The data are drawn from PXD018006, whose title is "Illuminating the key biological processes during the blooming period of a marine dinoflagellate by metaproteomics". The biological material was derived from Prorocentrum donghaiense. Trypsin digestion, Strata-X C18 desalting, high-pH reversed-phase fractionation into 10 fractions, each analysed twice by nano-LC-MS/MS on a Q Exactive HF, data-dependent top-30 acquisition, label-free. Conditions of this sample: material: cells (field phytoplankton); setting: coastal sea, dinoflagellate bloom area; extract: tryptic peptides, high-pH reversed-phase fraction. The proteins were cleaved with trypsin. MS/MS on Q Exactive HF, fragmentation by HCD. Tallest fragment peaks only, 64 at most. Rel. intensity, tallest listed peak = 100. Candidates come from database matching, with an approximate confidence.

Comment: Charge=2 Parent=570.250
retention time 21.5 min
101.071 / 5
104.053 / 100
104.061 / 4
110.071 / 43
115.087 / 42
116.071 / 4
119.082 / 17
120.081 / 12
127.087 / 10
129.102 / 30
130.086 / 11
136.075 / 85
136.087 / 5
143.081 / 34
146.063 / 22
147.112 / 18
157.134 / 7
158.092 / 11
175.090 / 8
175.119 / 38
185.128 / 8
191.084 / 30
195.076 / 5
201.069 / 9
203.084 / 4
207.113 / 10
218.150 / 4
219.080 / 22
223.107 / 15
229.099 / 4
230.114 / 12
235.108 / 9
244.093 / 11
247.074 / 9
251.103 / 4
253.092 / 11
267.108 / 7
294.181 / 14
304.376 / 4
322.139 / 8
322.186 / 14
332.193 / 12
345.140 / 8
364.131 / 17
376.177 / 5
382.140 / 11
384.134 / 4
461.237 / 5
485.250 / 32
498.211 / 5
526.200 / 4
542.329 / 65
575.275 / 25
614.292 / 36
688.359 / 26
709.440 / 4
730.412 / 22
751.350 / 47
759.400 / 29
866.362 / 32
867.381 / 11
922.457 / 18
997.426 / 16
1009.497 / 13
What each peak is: 104.05 imm(M), 110.07 imm(H), 115.09 a2, 120.08 imm(F), 136.08 imm(Y), 143.08 b2, 158.09 y1-NH3, 175.09 internal AM-CO, 175.12 y1, 203.08 internal AM, 219.08 internal MD-CO, 247.07 internal MD, 253.09 internal DH, 267.11 internal HE, 322.19 y2, 376.18 y5^2, 384.13 internal MDH, 485.25 y3, 498.21 a5, 526.20 b5, 614.29 y4, 751.35 y5, 997.43 y7
Candidate peptides: {"AAMDHEYFR": 0.99}
Mods: none; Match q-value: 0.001